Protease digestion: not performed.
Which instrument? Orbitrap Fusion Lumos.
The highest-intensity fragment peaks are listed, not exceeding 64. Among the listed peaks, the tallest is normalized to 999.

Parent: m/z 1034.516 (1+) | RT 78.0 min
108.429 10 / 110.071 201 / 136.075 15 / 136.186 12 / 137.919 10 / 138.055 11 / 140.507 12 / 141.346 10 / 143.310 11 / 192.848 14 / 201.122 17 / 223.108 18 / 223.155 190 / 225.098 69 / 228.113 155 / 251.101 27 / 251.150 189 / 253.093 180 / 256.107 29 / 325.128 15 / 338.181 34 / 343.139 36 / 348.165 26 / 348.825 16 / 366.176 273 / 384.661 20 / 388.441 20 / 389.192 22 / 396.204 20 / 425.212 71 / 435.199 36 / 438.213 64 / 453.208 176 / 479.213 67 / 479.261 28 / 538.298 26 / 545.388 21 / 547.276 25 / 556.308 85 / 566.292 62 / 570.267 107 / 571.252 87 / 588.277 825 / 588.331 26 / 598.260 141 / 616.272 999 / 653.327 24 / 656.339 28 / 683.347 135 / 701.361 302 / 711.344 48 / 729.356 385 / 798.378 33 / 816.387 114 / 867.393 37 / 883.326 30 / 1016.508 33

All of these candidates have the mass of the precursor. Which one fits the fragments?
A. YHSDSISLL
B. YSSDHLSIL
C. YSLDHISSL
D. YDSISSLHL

C - YSLDHISSL. The number of matched b and y ions is 0 for A, 1 for B, 6 for C and 2 for D.

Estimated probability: 0.98
Assigned peaks:
  616.272 b(5)
  588.277 a(5)
  729.356 b(6)
  701.361 a(6)
  366.176 LDH internal
  110.071 Imm-H
  453.208 SLDH internal
  598.260 b(5)-H2O
  816.387 b(7)
  556.308 y(5)
  425.212 HISS internal
  479.213 b(4)
  711.344 b(6)-H2O
  338.181 HIS internal
  1016.508 prec-H2O
  798.378 b(7)-H2O
  479.261 LDHI internal
  251.101 b(2)
  538.298 y(5)-H2O
  653.327 y(6)-H2O
  223.108 a(2)
  201.122 y(2)-H2O
  136.075 Imm-Y